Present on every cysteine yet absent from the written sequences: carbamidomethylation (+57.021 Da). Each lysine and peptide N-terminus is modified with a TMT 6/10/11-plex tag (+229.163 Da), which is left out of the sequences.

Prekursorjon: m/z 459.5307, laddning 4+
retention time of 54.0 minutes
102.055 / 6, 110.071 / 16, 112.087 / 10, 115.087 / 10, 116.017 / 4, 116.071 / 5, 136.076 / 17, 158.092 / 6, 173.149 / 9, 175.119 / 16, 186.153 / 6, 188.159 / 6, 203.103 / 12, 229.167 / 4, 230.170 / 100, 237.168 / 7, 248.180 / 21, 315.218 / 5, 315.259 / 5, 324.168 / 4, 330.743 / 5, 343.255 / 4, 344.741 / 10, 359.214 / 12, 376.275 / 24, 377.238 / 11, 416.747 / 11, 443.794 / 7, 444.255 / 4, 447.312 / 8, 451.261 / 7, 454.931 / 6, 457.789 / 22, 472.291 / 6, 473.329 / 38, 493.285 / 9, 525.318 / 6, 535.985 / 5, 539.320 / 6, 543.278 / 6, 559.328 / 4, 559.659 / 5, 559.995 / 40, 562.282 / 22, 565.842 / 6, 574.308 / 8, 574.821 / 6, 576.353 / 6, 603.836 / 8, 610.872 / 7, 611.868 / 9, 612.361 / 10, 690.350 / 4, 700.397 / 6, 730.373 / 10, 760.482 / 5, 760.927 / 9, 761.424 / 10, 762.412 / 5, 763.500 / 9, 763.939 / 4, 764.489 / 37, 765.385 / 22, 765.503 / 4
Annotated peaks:
  376.275 y1
  473.329 y2
  237.168 y2++
  315.218 y3++
  344.741 b2++
  457.789 b4++
  539.320 b5++
  603.836 b6++
  454.931 b7+++
  102.055 Imm-E
  112.087 Imm-R-NH3
  136.076 Imm-Y
  230.170 intact tag
Likeliest peptide: TKPEYERPK
Confidence: 0.99
Modifications: only the fixed ones | Chemical formula: C75[13C]12H142N17[15N]3O22 | Monoisotopic mass: 1834.0921 Da | Error: +0.9 ppm | Measured neutral mass: 1834.094 Da | Stretches of unproven order: T1-K2, P3-E4

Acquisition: The sample originates from Equus caballus. Sample conditions: material: saliva; mixed conditions: acute abdominal disease and healthy horses with pooled internal standard. enzyme=trypsin. MS used: Q Exactive Plus.